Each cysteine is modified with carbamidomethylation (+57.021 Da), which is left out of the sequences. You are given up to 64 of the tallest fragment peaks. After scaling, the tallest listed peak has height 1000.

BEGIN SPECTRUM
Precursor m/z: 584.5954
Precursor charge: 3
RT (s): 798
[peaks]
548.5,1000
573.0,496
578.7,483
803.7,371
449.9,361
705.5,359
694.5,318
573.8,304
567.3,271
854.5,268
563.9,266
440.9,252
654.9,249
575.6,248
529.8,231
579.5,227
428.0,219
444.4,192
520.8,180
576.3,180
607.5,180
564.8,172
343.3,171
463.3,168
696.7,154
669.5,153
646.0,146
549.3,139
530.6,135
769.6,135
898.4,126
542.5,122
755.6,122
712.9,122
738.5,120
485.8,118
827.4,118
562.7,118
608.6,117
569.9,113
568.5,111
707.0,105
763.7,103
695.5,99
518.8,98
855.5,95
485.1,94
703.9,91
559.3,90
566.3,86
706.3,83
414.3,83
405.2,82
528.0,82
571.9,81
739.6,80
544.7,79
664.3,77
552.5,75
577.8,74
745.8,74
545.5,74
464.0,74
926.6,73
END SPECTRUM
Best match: SRM[+15.9949]DGTYACSYTPVK
Certainty: firm
PTMs: oxidation on M3; Chemical formula: C73H114N20O26S2; Monoisotopic mass: 1750.7655 Da; Precursor error: -0.6 ppm; Intensity explained: 42%; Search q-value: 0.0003; Taxon: Equus caballus; Order taken from the database: S1-T6, P13-V14
Peaks accounted for: 573.0 [b(10)++], 578.7 [p-H2O+++], 803.7 [b(14)++], 449.9 [b(8)++], 705.5 [b(12)++], 694.5 [y(6)], 854.5 [y(7)], 654.9 [b(11)++], 529.8 [b(9)++], 428.0 [y(7)++], 444.4 [y(4)], 607.5 [y(5)], 343.3 [y(3)], 463.3 [y(8)++], 898.4 [b(8)], 827.4 [b(7)], 695.5 [y(6) isotope], 855.5 [y(7) isotope], 414.3 [b(7)++], 544.7 [y(9)++], 664.3 [b(6)]

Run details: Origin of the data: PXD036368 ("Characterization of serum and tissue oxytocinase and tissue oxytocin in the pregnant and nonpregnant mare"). Sample organism: Equus caballus. The peptides come from proteins digested with trypsin. Run on Orbitrap Fusion. Fragment m/z values are accurate only to about 0.5.